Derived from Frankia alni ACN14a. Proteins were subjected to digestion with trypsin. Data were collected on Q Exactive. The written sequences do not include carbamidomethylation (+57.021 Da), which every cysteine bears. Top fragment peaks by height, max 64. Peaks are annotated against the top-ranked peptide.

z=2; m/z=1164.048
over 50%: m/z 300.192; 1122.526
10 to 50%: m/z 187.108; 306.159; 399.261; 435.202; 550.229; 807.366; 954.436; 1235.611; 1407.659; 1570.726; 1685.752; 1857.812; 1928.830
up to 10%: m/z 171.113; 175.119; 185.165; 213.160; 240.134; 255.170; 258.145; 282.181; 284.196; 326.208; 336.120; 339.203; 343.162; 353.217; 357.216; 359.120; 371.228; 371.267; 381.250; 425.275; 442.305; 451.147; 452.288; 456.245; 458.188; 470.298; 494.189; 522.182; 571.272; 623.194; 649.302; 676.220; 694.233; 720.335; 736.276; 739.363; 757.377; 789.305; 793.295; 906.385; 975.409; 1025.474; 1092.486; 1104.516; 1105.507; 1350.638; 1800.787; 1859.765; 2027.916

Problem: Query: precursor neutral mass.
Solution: Evaluating 2 × (m/z − 1.00728) gives 2326.081 Da.

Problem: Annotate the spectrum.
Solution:
- y1, 175.119
- y2, 306.159
- y3, 435.202
- y4, 550.229
- y5, 649.302
- y6, 720.335
- y7, 807.366
- y8, 954.436
- y9, 1025.474
- y10, 1122.526
- y11, 1235.611
- y12, 1350.638
- y13, 1407.659
- y14, 1570.726
- y15, 1685.752
- y16, 1800.787
- y17, 1857.812
- y18, 1928.830
- y19, 2027.916
- b2, 187.108
- b3, 300.192
- b4, 399.261
- b5, 470.298
- b8, 757.377
- b11, 1092.486
- y10-H2O, 1104.516
- y10-NH3, 1105.507
- b3-H2O, 282.181
- b4-H2O, 381.250
- b5-H2O, 452.288
- b8-H2O, 739.363
- a4, 371.267
- a5, 442.305
- internal-VA, 171.113
- internal-VL-CO, 185.165
- internal-VL, 213.160
- internal-SAV-H2O, 240.134
- internal-SAV, 258.145
- internal-LVA, 284.196
- internal-DYG, 336.120
- internal-VAGD, 343.162
- internal-AGDD, 359.120
- internal-GDDY, 451.147

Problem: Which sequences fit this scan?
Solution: SVLVAGDDYGDLPAFSAVDEMR, 99%

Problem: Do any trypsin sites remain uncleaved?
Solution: None were missed.